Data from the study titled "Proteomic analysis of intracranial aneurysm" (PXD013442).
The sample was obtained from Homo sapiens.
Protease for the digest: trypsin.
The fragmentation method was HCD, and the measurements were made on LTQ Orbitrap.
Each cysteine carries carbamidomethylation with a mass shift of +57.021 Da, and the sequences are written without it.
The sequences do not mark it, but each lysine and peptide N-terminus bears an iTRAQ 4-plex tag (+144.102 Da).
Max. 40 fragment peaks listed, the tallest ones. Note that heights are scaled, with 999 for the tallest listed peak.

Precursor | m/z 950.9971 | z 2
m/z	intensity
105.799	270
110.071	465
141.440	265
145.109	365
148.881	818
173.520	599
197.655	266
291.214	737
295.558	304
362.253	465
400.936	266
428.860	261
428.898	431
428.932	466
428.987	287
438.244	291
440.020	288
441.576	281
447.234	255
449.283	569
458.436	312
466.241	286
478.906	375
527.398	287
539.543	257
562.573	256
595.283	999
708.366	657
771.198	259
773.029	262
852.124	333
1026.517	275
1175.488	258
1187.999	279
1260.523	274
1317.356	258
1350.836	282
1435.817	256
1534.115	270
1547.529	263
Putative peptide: YSAELHVAHWNSAK
Certainty: 0.90
Modifications: only the fixed ones
Chemical formula: C81[13C]6H129N23[15N]2O23
Matched intensity: 33%
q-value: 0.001
Protein match: Carbonic anhydrase 1 (CA1, P00915)
Location: 115-128
Taxon: Homo sapiens
Stretches of unproven order: Y1-A3, H6-N11
Labelled peaks:
110.071	imm(H)
145.109	intact tag
291.214	y1
362.253	y2
438.244	a3
449.283	y3
466.241	b3
595.283	b4
708.366	b5